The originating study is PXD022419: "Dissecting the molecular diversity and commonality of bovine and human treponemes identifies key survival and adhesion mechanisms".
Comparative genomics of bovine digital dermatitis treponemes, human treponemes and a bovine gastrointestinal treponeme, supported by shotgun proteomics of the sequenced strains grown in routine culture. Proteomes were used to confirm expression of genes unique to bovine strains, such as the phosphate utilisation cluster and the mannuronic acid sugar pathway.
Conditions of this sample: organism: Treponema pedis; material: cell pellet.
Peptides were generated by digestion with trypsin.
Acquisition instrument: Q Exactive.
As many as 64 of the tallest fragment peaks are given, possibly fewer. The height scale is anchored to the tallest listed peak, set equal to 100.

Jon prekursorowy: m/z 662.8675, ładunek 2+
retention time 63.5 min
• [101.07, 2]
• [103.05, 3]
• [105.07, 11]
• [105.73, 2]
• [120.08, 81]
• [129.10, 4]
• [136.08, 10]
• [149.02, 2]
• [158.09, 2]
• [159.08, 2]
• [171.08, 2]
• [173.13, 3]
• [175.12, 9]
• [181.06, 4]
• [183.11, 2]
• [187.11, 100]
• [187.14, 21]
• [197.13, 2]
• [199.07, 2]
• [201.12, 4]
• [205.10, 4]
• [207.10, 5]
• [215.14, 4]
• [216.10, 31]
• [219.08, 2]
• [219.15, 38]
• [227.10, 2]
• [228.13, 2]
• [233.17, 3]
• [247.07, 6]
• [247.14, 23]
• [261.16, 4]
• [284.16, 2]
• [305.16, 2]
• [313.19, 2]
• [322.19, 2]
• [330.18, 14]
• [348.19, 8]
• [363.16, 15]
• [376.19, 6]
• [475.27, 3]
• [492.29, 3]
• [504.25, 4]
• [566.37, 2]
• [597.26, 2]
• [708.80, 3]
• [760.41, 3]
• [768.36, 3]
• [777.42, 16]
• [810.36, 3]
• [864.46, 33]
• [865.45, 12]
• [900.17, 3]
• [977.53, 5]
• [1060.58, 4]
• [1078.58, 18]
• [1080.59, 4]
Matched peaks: 120.08 (immonium F), 158.09 (y(1)-17), 173.13 (int(VT-28)), 175.12 (y(1)), 183.11 (int(VT-18)), 187.14 (int(TI-28)), 197.13 (int(TI-18)), 201.12 (int(VT)), 215.14 (int(TI)), 219.15 (a(2)), 228.13 (int(GIG)), 233.17 (int(LF-28)), 247.14 (b(2)), 261.16 (int(LF)), 305.16 (y(2)-17), 322.19 (y(2)), 330.18 (b(3)-18), 348.19 (b(3)), 475.27 (y(4)-17), 492.29 (y(4)), 760.41 (y(7)-17), 777.42 (y(7)), 864.46 (y(8)), 977.53 (y(9)), 1060.58 (y(10)-18), 1078.58 (y(10))
Sequence: FVTISN(+0.98)GIGLFR
Probability: 0.95
Mods: deamidation on N6; Molecular formula: C62H97N15O17; Calculated mass: 1323.7187 Da; Precursor mass error: +1.3 ppm; Explained intensity: 55%; Source protein: Phosphoenolpyruvate-protein phosphotransferase (ptsI, S5ZX53); Protein positions: 294-305; Observed mass: 1323.720 Da